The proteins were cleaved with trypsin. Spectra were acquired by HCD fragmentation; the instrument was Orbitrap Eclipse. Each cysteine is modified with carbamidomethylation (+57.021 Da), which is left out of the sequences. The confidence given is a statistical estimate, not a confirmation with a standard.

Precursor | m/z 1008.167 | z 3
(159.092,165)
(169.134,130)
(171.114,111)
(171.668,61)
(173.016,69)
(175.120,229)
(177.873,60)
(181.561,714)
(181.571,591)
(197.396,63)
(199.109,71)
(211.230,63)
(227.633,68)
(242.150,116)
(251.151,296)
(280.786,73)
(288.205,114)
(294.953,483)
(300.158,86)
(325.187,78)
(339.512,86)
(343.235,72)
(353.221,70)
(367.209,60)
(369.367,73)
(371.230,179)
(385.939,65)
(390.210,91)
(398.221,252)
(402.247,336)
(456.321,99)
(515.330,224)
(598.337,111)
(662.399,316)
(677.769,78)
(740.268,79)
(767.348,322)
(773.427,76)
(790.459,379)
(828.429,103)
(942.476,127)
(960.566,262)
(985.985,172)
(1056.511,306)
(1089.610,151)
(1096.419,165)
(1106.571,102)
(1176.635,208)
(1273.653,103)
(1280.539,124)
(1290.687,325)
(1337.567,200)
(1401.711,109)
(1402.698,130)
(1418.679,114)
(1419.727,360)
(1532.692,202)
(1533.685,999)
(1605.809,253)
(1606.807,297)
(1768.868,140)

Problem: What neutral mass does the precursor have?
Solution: Computed: 3021.479 Da. Method: (m/z − 1.00728) × 3.

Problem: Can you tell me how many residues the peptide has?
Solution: The peptide has 24 residues.

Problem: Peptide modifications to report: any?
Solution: Yes (acetylation on K18).

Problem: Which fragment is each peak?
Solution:
175.120: y1 +R
288.205: y2 +L
402.247: y3 +N
515.330: y4 +L
662.399: y5 +F
790.459: y6 +Q
960.566: y7 +K[Acetyl]
1089.610: y8 +E
1176.635: y9 +S
1290.687: y10 +N
1419.727: y11 +E
1605.809: y12 +W
1768.868: y13 +Y
251.151: b2 +LH
398.221: b3 +F
598.337: b5 +LS
828.429: b7 +TE
942.476: b8 +N
1056.511: b9 +N
773.427: y6-NH3
1273.653: y10-NH3
1401.711: y11-H2O
1402.698: y11-NH3
171.114: internal PT-CO
199.109: internal PT
300.158: internal EK[Acetyl]
159.092: immonium W
1606.807: y12 iso1

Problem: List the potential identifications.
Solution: {"LHFLSTENNPTYWENSEK[Acetyl]QFLNLR": "99%"}

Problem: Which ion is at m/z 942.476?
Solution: For m/z 942.476, the assignment is b8: the first 8 residues (LHFLSTEN), charge 1+.

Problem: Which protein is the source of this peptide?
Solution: E3 ubiquitin-protein ligase HUL5 (HUL5, P53119), residues 420 to 443.

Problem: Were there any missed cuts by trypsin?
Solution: There are none.